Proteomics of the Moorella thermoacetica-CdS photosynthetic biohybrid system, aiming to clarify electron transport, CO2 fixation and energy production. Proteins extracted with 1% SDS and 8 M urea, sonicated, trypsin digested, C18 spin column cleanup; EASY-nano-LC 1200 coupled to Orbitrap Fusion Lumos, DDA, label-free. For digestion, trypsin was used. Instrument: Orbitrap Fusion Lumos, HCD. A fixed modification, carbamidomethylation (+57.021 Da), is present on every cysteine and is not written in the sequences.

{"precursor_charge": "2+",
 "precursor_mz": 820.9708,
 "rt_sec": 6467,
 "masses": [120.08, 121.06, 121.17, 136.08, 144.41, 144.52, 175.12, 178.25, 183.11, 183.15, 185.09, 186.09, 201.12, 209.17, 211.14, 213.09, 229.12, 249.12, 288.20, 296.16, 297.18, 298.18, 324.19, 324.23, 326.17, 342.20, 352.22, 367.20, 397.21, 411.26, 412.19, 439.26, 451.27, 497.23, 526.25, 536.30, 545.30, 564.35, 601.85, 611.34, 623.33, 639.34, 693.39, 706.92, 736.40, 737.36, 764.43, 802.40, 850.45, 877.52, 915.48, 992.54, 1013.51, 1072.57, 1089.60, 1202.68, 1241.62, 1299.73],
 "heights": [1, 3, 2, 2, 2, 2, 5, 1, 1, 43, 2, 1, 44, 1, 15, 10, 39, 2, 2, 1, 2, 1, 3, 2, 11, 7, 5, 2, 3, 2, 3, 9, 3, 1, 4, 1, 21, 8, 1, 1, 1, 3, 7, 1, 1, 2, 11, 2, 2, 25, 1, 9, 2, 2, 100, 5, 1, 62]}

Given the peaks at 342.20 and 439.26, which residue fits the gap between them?
The match is proline (P): gap 97.06, residue mass 97.05.

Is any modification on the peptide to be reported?
No, none.

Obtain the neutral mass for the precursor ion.
It is 1639.927 Da, since (m/z − 1.00728) × 2 gives that value.

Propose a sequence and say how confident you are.
DLLPIPDLAELYLR, probability 99%

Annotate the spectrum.
136.08 immonium Y; 175.12 y1; 183.15 internal LP-CO; 185.09 internal PD-CO; 201.12 a2; 211.14 internal LP; 213.09 internal PD; 229.12 b2; 288.20 y2; 324.19 b3-H2O; 324.23 internal LLP; 326.17 internal IPD; 342.20 b3; 397.21 internal PDLA; 411.26 a4; 439.26 b4; 451.27 y3; 526.25 internal PDLAE; 545.30 y9++; 564.35 y4; 601.85 y10++; 639.34 internal PDLAEL; 693.39 y5; 706.92 y12++; 992.54 y8; 1072.57 y9-NH3; 1089.60 y9; 1202.68 y10; 1299.73 y11
Probable second peptide in the scan: NADVDLYISFDNVR (2+), giving 186.09 b2; 737.36 y6; 850.45 y7; 1013.51 y8; 1241.62 y10